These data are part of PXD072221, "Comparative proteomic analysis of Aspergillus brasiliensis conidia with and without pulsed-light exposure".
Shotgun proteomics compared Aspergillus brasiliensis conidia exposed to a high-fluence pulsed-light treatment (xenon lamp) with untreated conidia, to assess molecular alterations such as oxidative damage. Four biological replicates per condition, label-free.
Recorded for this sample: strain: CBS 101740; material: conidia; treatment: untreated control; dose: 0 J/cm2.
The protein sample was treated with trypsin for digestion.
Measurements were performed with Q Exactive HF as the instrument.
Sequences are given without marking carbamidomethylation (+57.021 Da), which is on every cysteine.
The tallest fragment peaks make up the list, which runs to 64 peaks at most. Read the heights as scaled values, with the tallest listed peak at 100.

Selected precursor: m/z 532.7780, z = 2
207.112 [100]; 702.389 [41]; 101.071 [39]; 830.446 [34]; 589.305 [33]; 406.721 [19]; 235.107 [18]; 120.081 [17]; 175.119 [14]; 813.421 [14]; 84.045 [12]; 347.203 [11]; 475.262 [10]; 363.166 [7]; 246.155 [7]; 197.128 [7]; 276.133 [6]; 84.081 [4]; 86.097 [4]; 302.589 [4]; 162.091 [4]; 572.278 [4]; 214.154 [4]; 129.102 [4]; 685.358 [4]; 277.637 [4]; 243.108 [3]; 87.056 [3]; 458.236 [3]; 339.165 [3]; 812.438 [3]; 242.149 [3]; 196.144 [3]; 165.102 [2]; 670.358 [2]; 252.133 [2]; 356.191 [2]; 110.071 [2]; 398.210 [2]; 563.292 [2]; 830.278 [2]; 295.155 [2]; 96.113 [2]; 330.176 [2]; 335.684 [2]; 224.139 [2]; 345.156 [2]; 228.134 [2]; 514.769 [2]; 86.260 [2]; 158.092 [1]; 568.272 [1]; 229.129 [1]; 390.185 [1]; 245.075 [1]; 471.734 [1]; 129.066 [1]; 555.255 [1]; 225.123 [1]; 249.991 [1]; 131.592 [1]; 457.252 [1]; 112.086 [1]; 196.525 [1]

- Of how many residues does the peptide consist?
  Number of residues: 9.

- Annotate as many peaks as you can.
  - Q-NH3 immonium, 84.045
- L/I immonium, 86.097
- N immonium, 87.056
- Q immonium, 101.071
- R-NH3 immonium, 112.086
- F immonium, 120.081
- y1-NH3, 158.092
- y1, 175.119
- a2, 207.112
- QL-CO internal, 214.154
- LN internal, 228.134
- y2-NH3, 229.129
- b2, 235.107
- QL internal, 242.149
- NQ internal, 243.108
- y2, 246.155
- FQ internal, 276.133
- y5^2, 295.155
- y3-NH3, 330.176
- b3-H2O, 345.156
- y3, 347.203
- QLN internal, 356.191
- b3, 363.166
- y7-H2O^2, 406.721
- y4-H2O, 457.252
- b4-H2O, 458.236
- y4, 475.262
- b5-H2O, 572.278
- y5, 589.305
- y6-NH3, 685.358
- y6, 702.389
- y7-H2O, 812.438
- y7-NH3, 813.421
- y7, 830.446

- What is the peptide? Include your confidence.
  SFQLNQTAR
Chance of being right: 0.99

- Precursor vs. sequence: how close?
  Computed m/z 532.7778, giving +0.4 ppm error.

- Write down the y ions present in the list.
  y1, y2, y3, y4, y5, y6 and y7.

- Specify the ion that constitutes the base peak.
  At m/z 207.112 the ion is a2, which denotes the first 2 residues (SF), charge 1+, minus CO.